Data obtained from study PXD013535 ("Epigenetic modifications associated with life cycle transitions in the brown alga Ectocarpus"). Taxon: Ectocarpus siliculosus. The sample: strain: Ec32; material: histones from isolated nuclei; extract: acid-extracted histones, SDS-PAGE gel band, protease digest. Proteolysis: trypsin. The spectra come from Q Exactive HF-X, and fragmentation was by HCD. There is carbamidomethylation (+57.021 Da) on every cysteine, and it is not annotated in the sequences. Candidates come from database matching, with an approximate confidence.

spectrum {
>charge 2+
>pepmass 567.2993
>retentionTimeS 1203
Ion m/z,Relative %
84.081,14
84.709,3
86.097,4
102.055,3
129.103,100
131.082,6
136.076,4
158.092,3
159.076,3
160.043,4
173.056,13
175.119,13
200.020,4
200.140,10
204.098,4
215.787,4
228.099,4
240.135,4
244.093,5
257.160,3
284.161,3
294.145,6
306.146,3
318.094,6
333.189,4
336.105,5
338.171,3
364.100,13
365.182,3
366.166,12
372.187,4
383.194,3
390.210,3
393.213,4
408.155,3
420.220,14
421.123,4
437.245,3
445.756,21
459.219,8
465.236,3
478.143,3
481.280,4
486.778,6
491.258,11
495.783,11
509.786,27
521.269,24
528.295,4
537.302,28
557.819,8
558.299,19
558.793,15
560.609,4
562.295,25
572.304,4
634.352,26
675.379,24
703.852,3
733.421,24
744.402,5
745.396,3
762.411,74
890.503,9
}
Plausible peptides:
1. DGAKSLATQSR 99%
PTMs: none
Formula: C45H80N16O18
Calculated monoisotopic mass: 1132.5836 Da
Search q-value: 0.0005
Protein's organism: Ectocarpus siliculosus
Measured neutral mass: 1132.584 Da
Cleavage: one end was not made by the enzyme
Residues whose order the peaks leave open: Q9-S10
Interpreted peaks:
84.081 → K-NH3 immonium
86.097 → L/I immonium
158.092 → y1-NH3
173.056 → b2
175.119 → y1
200.140 → internal AK
244.093 → b3
257.160 → internal GAK
372.187 → b4
390.210 → y3
437.245 → y8-NH3(2+)
445.756 → y8(2+)
459.219 → b5
481.280 → y9(2+)
491.258 → y4
509.786 → y10(2+)
558.299 → precursor-H2O(2+)
562.295 → y5
572.304 → b6
675.379 → y6
762.411 → y7
890.503 → y8